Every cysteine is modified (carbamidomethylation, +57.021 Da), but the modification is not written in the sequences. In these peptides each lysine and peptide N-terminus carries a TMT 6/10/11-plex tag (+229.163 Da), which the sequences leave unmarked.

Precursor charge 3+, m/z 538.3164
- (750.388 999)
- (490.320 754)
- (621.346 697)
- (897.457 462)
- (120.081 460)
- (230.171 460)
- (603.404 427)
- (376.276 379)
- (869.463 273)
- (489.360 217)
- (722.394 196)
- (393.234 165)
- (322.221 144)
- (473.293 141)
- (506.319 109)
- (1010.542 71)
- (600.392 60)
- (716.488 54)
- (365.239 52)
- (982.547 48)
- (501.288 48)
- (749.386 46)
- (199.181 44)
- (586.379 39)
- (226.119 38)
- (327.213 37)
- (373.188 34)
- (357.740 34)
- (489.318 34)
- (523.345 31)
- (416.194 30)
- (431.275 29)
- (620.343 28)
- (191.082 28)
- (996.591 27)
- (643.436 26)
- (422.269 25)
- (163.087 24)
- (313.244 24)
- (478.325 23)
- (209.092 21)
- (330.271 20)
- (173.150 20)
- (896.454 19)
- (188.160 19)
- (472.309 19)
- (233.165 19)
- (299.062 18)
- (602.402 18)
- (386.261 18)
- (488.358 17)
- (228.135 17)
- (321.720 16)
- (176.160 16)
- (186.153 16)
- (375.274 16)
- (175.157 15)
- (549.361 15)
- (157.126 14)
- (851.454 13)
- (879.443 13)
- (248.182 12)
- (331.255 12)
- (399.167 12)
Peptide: YLDEFLLNK
ID confidence: 99%
Mods: only the fixed ones; Formula: C71[13C]8H123N13[15N]2O20; Bond coverage: 8 of 8; From protein: Unconventional myosin-IXb (MYO9B, Q13459); Position in protein: 1513-1521; Species: Homo sapiens
What each peak is: y1 = 376.28; y2 = 490.32; y3 = 603.40; y4 = 716.49; b1 = 393.23; b2 = 506.32; b3 = 621.35; b4 = 750.39; b5 = 897.46; b6 = 1010.54; y2-18 = 472.31; y2-17 = 473.29; y3-17 = 586.38; b5-18 = 879.44; a1 = 365.24; a2 = 478.33; a4 = 722.39; a5 = 869.46; a6 = 982.55; int LN = 228.14; F immonium = 120.08; cleaved tag = 230.17

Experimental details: Material from Homo sapiens was analysed. Experimental condition: material: lung tissue; clinical group: never-smoker lung adenocarcinoma without EGFR or ALK alteration; extract: tryptic peptides, high-pH reversed-phase fraction, global proteome; fraction: 9. Digestion: trypsin. MS2 spectra: HCD, acquired on Q Exactive.